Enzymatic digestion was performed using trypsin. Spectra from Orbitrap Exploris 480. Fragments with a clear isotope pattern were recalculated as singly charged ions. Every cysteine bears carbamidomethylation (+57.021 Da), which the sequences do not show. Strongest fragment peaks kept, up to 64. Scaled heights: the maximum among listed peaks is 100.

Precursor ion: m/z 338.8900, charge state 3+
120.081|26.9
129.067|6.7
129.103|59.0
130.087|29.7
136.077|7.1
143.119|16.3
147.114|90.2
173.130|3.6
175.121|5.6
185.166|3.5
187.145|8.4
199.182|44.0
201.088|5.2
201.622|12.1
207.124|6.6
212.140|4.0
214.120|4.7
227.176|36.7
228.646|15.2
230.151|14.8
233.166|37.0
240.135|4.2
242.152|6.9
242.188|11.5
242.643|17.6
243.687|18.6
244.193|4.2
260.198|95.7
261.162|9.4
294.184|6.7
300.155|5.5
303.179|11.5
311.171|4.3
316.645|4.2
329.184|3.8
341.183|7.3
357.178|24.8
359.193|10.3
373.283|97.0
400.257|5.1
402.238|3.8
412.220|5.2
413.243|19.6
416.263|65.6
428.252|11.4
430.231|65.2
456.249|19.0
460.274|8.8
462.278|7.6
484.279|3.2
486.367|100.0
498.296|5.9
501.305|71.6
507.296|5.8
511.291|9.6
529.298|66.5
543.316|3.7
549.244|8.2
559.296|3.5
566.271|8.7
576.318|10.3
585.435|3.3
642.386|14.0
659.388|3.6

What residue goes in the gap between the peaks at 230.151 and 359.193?
They sit 129.042 apart, and that matches glutamate (E) (residue mass 129.043).

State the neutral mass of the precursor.
Mass (neutral) 1013.648 Da, computed as (m/z − 1.00728) × 3.

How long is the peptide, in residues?
Residues: 9.

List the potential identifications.
TKEAVLLLK
Probability: 99%

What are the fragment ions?
147.114,y1
260.198,y2
373.283,y3
187.145,y3²⁺
486.367,y4
243.687,y4²⁺
585.435,y5
230.151,b2
359.193,b3
430.231,b4
529.298,b5
642.386,b6
129.103,y1-H2O
130.087,y1-NH3
242.188,y2-H2O
212.140,b2-H2O
341.183,b3-H2O
412.220,b4-H2O
511.291,b5-H2O
402.238,a4
501.305,a5
199.182,LL-CO internal
201.088,EA internal
227.176,LL internal
300.155,EAV internal
311.171,KEA-H2O internal
329.184,KEA internal
413.243,EAVL internal
428.252,KEAV internal

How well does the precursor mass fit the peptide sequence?
m/z (calc) = 338.8901; error = -0.3 ppm.

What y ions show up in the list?
y1, y2, y3, y4 and y5.